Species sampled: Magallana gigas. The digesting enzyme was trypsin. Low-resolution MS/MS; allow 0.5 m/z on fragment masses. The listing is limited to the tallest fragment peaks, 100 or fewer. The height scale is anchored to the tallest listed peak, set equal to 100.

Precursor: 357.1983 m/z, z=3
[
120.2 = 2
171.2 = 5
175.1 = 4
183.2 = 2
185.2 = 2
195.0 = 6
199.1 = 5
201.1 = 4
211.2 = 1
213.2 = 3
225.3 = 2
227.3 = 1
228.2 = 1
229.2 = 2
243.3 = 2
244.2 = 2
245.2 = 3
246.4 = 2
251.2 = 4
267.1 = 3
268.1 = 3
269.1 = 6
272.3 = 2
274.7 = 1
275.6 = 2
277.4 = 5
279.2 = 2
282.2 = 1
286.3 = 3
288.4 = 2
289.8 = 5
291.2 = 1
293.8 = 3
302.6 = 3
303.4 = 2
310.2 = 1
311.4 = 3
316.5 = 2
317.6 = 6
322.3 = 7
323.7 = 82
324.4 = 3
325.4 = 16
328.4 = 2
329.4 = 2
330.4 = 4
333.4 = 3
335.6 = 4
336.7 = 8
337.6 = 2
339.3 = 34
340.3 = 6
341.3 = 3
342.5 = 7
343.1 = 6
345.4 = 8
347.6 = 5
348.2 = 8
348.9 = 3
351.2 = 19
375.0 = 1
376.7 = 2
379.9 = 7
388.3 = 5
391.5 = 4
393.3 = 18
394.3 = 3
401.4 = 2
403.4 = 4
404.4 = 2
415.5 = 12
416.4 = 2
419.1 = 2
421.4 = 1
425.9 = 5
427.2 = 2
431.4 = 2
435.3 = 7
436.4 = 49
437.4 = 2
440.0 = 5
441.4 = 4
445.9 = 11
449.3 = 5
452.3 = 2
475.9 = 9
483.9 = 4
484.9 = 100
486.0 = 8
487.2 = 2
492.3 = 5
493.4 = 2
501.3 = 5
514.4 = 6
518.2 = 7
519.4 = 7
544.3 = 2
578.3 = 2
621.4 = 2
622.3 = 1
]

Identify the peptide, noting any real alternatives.
TPLHEVAFR
Match confidence: very strong, 99%

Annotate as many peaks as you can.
[(175.1, "y1 +R"), (393.3, "y3 +AF"), (492.3, "y4 +V"), (621.4, "y5 +E"), (436.4, "y7²⁺ +LH"), (484.9, "y8²⁺ +P"), (323.7, "y8³⁺"), (199.1, "b2 +TP"), (449.3, "b4 +LH"), (578.3, "b5 +E"), (339.3, "b6²⁺ +V"), (475.9, "y8-H2O²⁺"), (351.2, "precursor-H2O³⁺"), (120.2, "F immonium"), (394.3, "y3 M+1"), (493.4, "y4 M+1")]

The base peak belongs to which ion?
At m/z 484.9 the ion is y8²⁺, which denotes the last 8 residues (PLHEVAFR), charge 2+.

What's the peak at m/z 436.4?
The peak at m/z 436.4 is assigned to y7²⁺, which represents the last 7 residues (LHEVAFR), charge 2+.

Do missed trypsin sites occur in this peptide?
None.

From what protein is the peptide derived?
Poly [ADP-ribose] polymerase (A0A8W8I2B4), residues 1187 to 1195; number of other genes with the same peptide: 1.